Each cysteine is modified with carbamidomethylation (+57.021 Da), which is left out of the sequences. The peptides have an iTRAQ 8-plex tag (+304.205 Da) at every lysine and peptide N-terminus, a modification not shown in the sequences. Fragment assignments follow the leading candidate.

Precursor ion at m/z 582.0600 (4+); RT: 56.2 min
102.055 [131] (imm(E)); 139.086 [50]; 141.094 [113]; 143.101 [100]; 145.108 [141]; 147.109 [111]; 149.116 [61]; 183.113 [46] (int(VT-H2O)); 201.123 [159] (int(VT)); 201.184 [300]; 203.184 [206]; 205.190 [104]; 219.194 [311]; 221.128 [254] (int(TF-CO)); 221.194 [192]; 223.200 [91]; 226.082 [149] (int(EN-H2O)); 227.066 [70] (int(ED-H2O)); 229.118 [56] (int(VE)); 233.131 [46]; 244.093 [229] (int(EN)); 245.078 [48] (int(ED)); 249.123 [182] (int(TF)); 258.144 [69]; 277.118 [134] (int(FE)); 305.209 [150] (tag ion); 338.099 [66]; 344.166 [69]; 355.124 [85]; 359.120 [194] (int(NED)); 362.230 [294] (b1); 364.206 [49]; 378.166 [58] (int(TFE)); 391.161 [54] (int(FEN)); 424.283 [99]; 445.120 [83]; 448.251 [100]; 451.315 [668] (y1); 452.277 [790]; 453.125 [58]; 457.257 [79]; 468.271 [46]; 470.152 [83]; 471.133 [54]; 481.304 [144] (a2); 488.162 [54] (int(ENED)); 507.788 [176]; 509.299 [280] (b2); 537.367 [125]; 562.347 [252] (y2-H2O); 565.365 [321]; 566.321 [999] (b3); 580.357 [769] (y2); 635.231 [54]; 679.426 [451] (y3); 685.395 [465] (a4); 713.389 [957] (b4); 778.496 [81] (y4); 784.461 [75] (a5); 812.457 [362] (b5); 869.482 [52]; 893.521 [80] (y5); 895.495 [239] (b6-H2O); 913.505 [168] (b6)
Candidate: GFGFVTFENEDVVEK [secure]
Precursor error: -1.8 ppm
Explained intensity: 66%
Cleavages seen: 11 of 14
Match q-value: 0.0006
Measured neutral mass: 2324.211 Da
Order not shown by the fragments: F7-E10

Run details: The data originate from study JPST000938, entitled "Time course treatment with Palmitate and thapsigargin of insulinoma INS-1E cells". The sample was obtained from Rattus rattus. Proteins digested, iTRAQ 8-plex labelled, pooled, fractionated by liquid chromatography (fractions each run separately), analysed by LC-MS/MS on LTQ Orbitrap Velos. Sample details: material: INS-1E insulinoma cells; strain: INS-1E. enzyme=trypsin. Spectra were acquired by HCD fragmentation; the instrument was LTQ Orbitrap Velos.